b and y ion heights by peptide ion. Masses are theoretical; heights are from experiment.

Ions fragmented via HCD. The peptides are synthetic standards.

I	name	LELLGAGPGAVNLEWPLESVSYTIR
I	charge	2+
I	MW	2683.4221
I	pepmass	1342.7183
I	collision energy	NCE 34
peak	MZ	rel_int	Annotation
1	175.119	18	y1
2	243.134	44	b2
3	356.218	16	b3
4	825.446	33	y7
5	1164.626	100	y10
6	1350.705	34	y11
7	1706.875	24	y14
8	1805.943	17	y15

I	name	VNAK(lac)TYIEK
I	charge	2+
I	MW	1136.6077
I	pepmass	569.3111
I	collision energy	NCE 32
peak	MZ	rel_int	Annotation
1	147.113	42	y1
2	214.119	100	b2
3	243.140	7	b4^2+
4	276.155	38	y2
5	285.156	29	b3
6	389.239	23	y3
7	427.237	10	y6^2+
8	462.755	16	y7^2+
9	485.272	3	b4
10	519.777	12	y8^2+
11	552.303	62	y4
12	586.320	1	b5
13	653.350	82	y5
14	749.383	1	b6
15	924.504	99	y7
16	991.509	4	b8
17	1038.547	48	y8

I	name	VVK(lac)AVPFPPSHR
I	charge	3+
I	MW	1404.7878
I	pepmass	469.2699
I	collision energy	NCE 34
peak	MZ	rel_int	Annotation
1	175.119	100	y1
2	199.144	6	b2
3	248.635	8	y4^2+
4	297.161	41	y5^2+
5	312.178	7	y2
6	399.260	19	b3
7	470.297	53	b4
8	496.263	97	y4
9	504.275	6	y9^2+
10	569.366	32	b5
11	593.315	91	y5
12	666.419	6	b6
13	740.384	6	y6
14	837.437	16	y7

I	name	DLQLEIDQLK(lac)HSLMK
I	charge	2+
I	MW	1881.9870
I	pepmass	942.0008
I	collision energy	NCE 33
peak	MZ	rel_int	Annotation
1	147.113	13	y1
2	229.118	3	b2
3	357.177	4	b3
4	599.304	17	b5
5	615.328	9	y5
6	712.388	100	b6
7	827.415	5	b7
8	1068.557	3	b9

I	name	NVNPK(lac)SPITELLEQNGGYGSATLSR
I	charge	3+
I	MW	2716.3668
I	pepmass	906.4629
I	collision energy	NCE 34
peak	MZ	rel_int	Annotation
1	175.119	53	y1
2	214.119	56	b2
3	262.151	31	y2
4	328.162	26	b3
5	375.235	14	y3
6	476.283	25	y4
7	547.320	29	y5
8	625.330	16	b5
9	633.340	7	b11^2+
10	634.352	20	y6
11	691.373	69	y7
12	712.362	22	b6
13	854.437	33	y8
14	911.458	29	y9
15	922.499	11	b8
16	968.480	100	y10
17	1082.522	79	y11
18	1152.589	25	b10
19	1210.581	61	y12
20	1265.674	11	b11
21	1339.624	48	y13
22	1452.708	20	y14

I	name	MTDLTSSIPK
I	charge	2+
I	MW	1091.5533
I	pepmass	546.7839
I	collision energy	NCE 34
peak	MZ	rel_int	Annotation
1	147.113	14	y1
2	233.095	23	b2
3	244.166	100	y2
4	348.122	24	b3
5	357.250	6	y3
6	444.282	4	y4
7	461.206	2	b4
8	531.314	17	y5
9	562.254	2	b5
10	632.361	34	y6
11	745.445	18	y7
12	860.472	41	y8
13	961.520	31	y9

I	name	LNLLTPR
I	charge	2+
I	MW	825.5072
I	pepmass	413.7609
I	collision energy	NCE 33
peak	MZ	rel_int	Annotation
1	175.119	76	y1
2	228.134	91	b2
3	272.172	30	y2
4	341.218	12	b3
5	373.219	62	y3
6	486.303	84	y4
7	555.350	10	b5
8	599.388	100	y5
9	713.430	62	y6

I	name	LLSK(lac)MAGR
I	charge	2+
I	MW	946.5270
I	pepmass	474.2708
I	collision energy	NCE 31
peak	MZ	rel_int	Annotation
1	175.119	12	y1
2	227.175	19	b2
3	232.140	7	y2
4	303.178	10	y3
5	314.207	2	b3
6	317.671	5	y5^2+
7	323.186	1	b5^2+
8	361.187	6	y6^2+
9	417.729	3	y7^2+
10	434.218	27	y4
11	634.334	15	y5
12	716.401	1	b6
13	721.366	100	y6
14	834.450	13	y7

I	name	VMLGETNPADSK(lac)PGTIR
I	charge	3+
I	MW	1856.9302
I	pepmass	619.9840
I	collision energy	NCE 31
peak	MZ	rel_int	Annotation
1	175.119	44	y1
2	231.116	100	b2
3	288.203	10	y2
4	344.200	4	b3
5	446.272	4	y4
6	473.254	3	y8^2+
7	530.264	5	b5
8	543.325	65	y5
9	614.320	1	y11^2+
10	729.365	11	y13^2+
11	745.355	7	b7
12	757.876	51	y14^2+
13	814.418	65	y15^2+
14	879.938	6	y16^2+
15	945.500	1	y8

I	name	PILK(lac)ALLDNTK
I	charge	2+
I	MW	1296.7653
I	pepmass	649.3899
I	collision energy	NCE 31
peak	MZ	rel_int	Annotation
1	147.113	36	y1
2	211.144	100	b2
3	248.160	10	y2
4	324.228	24	b3
5	362.203	19	y3
6	411.278	5	b7^2+
7	477.230	33	y4
8	487.779	1	y8^2+
9	524.344	18	b4
10	544.322	9	y9^2+
11	576.337	2	b10^2+
12	590.314	30	y5
13	595.381	20	b5
14	703.398	15	y6
15	708.465	9	b6
16	774.436	59	y7
17	821.549	5	b7
18	974.552	33	y8
19	1050.619	4	b9
20	1087.636	56	y9
21	1151.667	1	b10
22	1200.720	11	y10